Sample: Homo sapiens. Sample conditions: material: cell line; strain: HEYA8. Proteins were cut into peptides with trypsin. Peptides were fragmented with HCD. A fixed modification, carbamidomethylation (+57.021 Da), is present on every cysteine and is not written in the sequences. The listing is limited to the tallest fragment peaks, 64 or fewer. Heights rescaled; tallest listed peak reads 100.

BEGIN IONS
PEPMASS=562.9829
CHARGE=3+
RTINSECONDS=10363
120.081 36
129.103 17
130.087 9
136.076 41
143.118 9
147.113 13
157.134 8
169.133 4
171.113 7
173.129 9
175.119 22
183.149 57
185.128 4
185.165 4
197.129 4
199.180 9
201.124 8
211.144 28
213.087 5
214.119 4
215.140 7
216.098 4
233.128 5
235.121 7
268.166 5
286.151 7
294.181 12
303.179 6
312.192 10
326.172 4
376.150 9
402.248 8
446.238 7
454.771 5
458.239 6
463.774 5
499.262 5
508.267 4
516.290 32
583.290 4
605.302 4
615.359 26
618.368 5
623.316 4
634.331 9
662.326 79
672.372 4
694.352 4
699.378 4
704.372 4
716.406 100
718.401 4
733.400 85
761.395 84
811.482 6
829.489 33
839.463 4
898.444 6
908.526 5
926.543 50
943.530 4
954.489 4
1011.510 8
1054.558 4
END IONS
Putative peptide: DRSVFGVPLTVNVQR
Est. probability: 0.99
Elemental formula: C74H123N23O22; Theoretical neutral mass: 1685.9213 Da; Mass error: +3.3 ppm; Intensity explained: 77%; Backbone bonds with an ion: 11 of 14; From protein: Rho GTPase-activating protein 7 (DLC1, Q96QB1); Measured neutral mass: 1685.927 Da
Assignments:
- F immonium, 120.08
- internal-VP-CO, 169.13
- internal-TV-CO, 173.13
- y1, 175.12
- internal-PL-CO, 183.15
- internal-VP, 197.13
- internal-TV, 201.12
- internal-PL, 211.14
- internal-VN, 214.12
- internal-LT, 215.14
- y2-NH3, 286.15
- internal-PLT-H2O, 294.18
- y2, 303.18
- internal-PLT, 312.19
- y3, 402.25
- y8-H2O++, 454.77
- b4, 458.24
- y8++, 463.77
- y4-NH3, 499.26
- y4, 516.29
- b5, 605.30
- y5, 615.36
- a6, 634.33
- b6, 662.33
- y6-NH3, 699.38
- y6, 716.41
- a7, 733.40
- b7, 761.40
- y7-H2O, 811.48
- y7, 829.49
- y8-H2O, 908.53
- y8, 926.54